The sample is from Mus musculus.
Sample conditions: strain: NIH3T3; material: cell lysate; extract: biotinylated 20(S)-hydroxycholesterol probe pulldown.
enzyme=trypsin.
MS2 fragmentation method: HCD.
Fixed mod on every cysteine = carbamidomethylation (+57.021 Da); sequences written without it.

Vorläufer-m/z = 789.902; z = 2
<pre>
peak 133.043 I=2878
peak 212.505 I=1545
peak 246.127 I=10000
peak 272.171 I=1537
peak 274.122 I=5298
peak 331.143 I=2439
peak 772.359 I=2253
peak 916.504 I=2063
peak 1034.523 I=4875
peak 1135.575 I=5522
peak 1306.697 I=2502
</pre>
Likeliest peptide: IGCLTSETFQGLPR - strong, 90%
Chemical formula: C68H111N19O22S; Calculated monoisotopic mass: 1577.7872 Da; Backbone bonds with an ion: 4 of 13; Neutral mass: 1577.789 Da; Stretches of unproven order: I1-C3, S6-L12, P13-R14
Peak annotations:
<pre>
peak 133.043 I=2878 C(cam) immonium
peak 212.505 I=1545 unknown
peak 246.127 I=10000 unknown
peak 272.171 I=1537 y2
peak 274.122 I=5298 unknown
peak 331.143 I=2439 b3
peak 772.359 I=2253 unknown
peak 916.504 I=2063 unknown
peak 1034.523 I=4875 y9
peak 1135.575 I=5522 y10
peak 1306.697 I=2502 unknown
</pre>